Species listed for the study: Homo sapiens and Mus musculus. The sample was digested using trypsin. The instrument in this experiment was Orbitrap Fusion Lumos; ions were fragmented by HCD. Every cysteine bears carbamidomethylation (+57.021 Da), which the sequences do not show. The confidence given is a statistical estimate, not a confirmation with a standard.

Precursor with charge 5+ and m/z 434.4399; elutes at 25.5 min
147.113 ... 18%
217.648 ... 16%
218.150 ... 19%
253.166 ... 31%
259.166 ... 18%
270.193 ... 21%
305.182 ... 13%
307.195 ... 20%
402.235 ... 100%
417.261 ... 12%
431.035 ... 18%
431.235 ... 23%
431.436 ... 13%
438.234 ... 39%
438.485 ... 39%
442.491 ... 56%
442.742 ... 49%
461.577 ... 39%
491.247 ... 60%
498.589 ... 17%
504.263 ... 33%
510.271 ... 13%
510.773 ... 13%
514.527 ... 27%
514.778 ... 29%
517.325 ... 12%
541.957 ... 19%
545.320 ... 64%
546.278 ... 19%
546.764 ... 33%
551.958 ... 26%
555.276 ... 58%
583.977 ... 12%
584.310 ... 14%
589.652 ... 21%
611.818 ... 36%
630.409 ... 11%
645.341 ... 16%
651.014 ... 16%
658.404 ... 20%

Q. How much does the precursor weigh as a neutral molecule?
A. In daltons, 2167.163, from (m/z − 1.00728) × 5.

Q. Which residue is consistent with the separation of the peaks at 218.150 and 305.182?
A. Taking the difference yields 87.032, in agreement with serine (S), residue mass 87.032.

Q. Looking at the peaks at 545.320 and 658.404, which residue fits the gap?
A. Measured gap 113.084 versus residue mass 113.084: a match to leucine or isoleucine (L/I).

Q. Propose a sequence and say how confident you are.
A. IRFQLQHERLSRSDPSAK
How sure: very strong

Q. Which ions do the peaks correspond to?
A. y1 at 147.11, y2 at 218.15, b2-NH3 at 253.17, b2 at 270.19, y3 at 305.18, y4 at 402.24, b3 at 417.26, precursor-NH3^5 at 431.04, precursor-NH3^5 13C at 431.24, precursor-NH3^5 13C2 at 431.44, y12+++ at 461.58, y13+++ at 504.26, a4 at 517.33, y14+++ at 541.96, b4 at 545.32, b14+++ at 589.65, a5 at 630.41, b16+++ at 651.01, b5 at 658.40

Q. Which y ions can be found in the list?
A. y1, y2, y3, y4, y12, y13 and y14.

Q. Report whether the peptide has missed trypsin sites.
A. The chain stayed uncut after R2, R9 and R12, which makes 3.

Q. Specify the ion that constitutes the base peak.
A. The peak at m/z 402.235 is assigned to y4, which represents the last 4 residues (PSAK), charge 1+.

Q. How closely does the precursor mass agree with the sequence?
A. Theoretical m/z = 434.4395, thus error = +1.0 ppm.